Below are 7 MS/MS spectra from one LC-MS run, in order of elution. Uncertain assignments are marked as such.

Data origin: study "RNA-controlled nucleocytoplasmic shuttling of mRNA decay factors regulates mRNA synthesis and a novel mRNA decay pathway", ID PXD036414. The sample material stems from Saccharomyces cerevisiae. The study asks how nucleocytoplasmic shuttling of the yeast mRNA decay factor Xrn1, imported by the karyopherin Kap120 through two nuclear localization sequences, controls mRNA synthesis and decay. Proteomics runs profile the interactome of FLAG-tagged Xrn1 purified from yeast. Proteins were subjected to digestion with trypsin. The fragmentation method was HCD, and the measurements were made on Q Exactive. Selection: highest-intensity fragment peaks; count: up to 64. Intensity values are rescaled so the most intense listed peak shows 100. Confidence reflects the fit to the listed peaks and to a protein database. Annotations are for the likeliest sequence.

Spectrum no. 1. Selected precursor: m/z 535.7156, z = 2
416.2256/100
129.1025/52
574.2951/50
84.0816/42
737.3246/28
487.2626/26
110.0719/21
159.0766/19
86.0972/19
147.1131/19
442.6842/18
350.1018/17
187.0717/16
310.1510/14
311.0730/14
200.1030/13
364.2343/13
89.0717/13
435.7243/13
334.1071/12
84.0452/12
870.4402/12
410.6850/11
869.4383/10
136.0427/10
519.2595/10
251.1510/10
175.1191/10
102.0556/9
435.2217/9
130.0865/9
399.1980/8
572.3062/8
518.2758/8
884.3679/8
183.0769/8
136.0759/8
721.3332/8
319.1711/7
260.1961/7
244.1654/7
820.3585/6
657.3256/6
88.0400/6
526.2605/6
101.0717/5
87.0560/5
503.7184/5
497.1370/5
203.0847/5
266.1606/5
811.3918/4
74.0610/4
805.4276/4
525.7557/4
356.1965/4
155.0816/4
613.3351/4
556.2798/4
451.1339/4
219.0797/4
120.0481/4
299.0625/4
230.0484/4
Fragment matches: a1 (88.0400); a2 (159.0766); y1 (175.1191); b2 (187.0717); y3 (319.1711); b3 (350.1018); y4-NH3 (399.1980); y8-CH4SO++ (410.6850); y4 (416.2256); y8++ (442.6842); y5 (487.2626); b4 (497.1370); prec-CH4SO++ (503.7184); y6-H2O (556.2798); y6 (574.2951); y7 (721.3332); y8-CH4SO (820.3585); y8 (884.3679)
Proposed peptide: DAM[+31.9898]M[+15.9949]SAPGSR, probability 90%
Calculated monoisotopic mass: 1069.4168 Da; Error: -0.2 ppm

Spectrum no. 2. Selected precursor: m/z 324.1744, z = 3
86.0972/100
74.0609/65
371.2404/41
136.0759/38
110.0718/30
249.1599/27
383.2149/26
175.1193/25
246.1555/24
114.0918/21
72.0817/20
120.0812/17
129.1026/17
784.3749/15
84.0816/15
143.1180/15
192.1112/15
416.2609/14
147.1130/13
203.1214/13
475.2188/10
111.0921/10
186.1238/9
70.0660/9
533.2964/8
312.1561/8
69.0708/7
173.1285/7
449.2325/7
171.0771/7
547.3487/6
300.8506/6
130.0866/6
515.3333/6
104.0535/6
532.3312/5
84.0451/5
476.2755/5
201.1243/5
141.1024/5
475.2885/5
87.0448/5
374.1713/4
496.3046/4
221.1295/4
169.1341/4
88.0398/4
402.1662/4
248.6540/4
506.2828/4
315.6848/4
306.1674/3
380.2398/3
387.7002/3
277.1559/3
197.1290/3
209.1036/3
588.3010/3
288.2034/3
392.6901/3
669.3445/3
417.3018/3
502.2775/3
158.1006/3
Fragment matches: immonium P (70.0660); immonium V (72.0817); immonium L/I (86.0972); immonium D (88.0398); immonium H (110.0718); immonium Y (136.0759); a2 (169.1341); y1 (175.1193); b2 (197.1290); y4++ (248.6540); y2 (288.2034); b3 (312.1561); y6++ (387.7002); b4 (475.2188); y4 (496.3046)
Proposed peptide: PVDYHAIR, probability 35%

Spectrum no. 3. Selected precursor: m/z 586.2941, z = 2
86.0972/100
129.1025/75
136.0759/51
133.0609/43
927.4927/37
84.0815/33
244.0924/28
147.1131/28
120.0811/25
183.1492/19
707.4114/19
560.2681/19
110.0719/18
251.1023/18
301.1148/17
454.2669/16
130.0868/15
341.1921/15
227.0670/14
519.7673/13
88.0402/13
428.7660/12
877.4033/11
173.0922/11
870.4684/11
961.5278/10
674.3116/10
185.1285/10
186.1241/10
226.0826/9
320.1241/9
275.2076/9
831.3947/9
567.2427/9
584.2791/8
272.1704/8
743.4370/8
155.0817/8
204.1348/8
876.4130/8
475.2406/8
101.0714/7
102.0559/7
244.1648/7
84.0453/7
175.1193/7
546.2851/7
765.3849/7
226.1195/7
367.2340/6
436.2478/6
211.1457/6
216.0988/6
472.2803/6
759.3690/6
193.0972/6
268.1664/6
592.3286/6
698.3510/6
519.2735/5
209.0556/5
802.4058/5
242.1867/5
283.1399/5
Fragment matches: immonium Q-NH3 (84.0453); immonium K-NH3 (84.0815); immonium L/I (86.0972); a1 (88.0402); immonium Q (101.0714); immonium F (120.0811); y1-H2O (129.1025); y1-NH3 (130.0868); immonium Y (136.0759); y1 (147.1131); a2 (216.0988); b2-H2O (226.0826); b2-NH3 (227.0670); internal IK (242.1867); b2 (244.0924); y2 (275.2076); b3 (301.1148); internal GFD (320.1241); y9-H2O++ (519.2735); y9-NH3++ (519.7673); y6 (707.4114); y7 (870.4684); y8 (927.4927)
Proposed peptide: DQGYGFDIKK at M+1, probability 99%
Calculated monoisotopic mass: 1169.5717 Da

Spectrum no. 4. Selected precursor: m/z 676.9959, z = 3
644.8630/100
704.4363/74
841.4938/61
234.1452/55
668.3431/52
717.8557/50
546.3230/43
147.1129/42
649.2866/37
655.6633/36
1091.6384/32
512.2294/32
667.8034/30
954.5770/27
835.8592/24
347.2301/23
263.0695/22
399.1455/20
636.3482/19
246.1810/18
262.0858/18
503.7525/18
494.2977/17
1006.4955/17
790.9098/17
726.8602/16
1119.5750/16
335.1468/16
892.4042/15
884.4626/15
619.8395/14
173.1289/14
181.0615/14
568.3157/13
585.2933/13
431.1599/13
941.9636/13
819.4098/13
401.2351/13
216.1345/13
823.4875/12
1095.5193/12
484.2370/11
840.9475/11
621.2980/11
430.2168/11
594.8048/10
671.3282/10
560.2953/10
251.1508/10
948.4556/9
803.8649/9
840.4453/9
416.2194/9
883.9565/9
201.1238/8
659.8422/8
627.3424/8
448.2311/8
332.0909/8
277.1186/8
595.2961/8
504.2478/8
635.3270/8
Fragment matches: y1 (147.1129); y2 (246.1810); b2 (263.0695); b3-H2O (332.0909); b4-H2O (431.1599); y9++ (568.3157); prec-CH4SO+++ (655.6633); y11-H2O++ (717.8557); y11++ (726.8602); y12++ (790.9098); b13++ (835.8592); y13++ (840.4453); y13++ isotope (840.9475); y14++ (883.9565); y14++ isotope (884.4626); b14++ (892.4042)
Proposed peptide: M[+15.9949]DSVKW[+15.9949]DESRFQEIVK, probability 70%

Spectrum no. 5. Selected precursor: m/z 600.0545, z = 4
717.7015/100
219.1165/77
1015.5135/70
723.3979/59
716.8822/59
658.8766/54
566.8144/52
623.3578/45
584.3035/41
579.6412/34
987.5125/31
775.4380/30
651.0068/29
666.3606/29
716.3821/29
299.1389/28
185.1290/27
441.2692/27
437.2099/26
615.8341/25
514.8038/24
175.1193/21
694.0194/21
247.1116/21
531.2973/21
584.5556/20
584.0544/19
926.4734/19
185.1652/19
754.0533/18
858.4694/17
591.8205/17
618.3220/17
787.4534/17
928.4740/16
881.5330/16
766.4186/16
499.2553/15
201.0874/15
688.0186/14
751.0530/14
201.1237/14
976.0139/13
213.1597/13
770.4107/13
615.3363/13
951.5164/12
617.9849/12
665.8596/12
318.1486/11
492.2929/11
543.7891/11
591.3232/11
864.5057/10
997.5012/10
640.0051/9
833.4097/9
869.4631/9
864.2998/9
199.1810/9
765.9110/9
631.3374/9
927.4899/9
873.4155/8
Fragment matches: y1 (175.1193); internal AL (185.1290); internal AE (201.0874); a2 (219.1165); b2 (247.1116); b3 (318.1486); y9++ (531.2973); y10++ (566.8144); y15+++ (579.6412); prec-CH4SO++++ (584.0544); prec-CH4SO++++ isotope (584.3035); prec-CH4SO++++ 2nd isotope (584.5556); y16+++ (617.9849); y16+++ isotope (618.3220); y11++ (623.3578); y17+++ (651.0068); y12++ (658.8766); y18+++ (694.0194); y19+++ (717.7015); y13++ (723.3979); y16++ (926.4734); y17++ (976.0139)
Proposed peptide: M[+15.9949]VAEVDM[+31.9898]KEALASGQFRPLTR, probability 90%
Calculated monoisotopic mass: 2396.1828 Da; Error: +2.5 ppm

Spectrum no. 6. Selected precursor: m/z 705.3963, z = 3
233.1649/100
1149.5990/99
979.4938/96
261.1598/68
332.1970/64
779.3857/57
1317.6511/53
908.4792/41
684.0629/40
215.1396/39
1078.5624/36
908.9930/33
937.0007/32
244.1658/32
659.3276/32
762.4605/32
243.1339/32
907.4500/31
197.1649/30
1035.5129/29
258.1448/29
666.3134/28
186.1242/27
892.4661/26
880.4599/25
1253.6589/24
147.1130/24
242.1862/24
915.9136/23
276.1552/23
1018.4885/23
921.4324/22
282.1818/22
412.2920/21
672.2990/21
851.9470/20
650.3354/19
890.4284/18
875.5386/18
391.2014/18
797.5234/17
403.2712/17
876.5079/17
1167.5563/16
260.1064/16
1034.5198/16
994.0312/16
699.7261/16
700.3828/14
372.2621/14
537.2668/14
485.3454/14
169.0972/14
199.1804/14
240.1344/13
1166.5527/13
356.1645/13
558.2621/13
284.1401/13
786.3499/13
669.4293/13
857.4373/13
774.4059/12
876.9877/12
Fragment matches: y1 (147.1130); y2-H2O (258.1448); y2 (276.1552); b2-NH3 (282.1818); b3 (412.2920); y10++ (659.3276); b6 (669.4293); prec-CH4SO+++ (684.0629); y6 (774.4059); b7 (797.5234); y14++ (851.9470); y7-CH4SO (857.4373); y15++ (908.4792); y7 (921.4324); y8 (1034.5198); y10-CH4SO (1253.6589); y10 (1317.6511)
Proposed peptide: K[+57.0215]LIGSIKPWLM[+15.9949]EQLQEK, probability 50% or [+57.0215]-KLIGSIKPWLM[+15.9949]EQLQEK, probability 20%

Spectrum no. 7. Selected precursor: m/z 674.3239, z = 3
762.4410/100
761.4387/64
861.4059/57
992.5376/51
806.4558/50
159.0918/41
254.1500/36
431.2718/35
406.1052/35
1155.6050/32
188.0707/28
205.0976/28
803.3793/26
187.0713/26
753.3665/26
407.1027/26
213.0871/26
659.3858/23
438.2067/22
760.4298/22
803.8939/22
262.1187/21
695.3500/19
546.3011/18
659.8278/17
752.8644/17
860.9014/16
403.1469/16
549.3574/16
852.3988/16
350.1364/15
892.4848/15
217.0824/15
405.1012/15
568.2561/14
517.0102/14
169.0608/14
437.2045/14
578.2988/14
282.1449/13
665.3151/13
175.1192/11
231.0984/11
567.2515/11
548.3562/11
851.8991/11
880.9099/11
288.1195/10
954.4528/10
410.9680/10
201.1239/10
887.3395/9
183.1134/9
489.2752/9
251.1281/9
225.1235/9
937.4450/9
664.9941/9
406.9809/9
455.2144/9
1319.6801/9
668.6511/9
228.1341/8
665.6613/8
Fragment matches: immonium W (159.0918); b2-H2O (169.0608); b2 (187.0713); b3-H2O (282.1449); internal TDA (288.1195); internal DAY (350.1364); internal DTDA (403.1469); y3 (431.2718); y4 (546.3011); y8++ (578.2988); y5 (659.3858); y9++ (659.8278); y10++ (695.3500); y11++ (752.8644); y11++ isotope (753.3665); y12++ (803.3793); y6 (806.4558); y13-H2O++ (851.8991); y13-NH3++ (852.3988); y13++ (860.9014); y13++ isotope (861.4059); y15-NH3++ (937.4450); y7 (992.5376); y8 (1155.6050)
Proposed peptide: EGIDTDAYYWFIDQRK at M+1, probability 99%
Calculated monoisotopic mass: 2018.9374 Da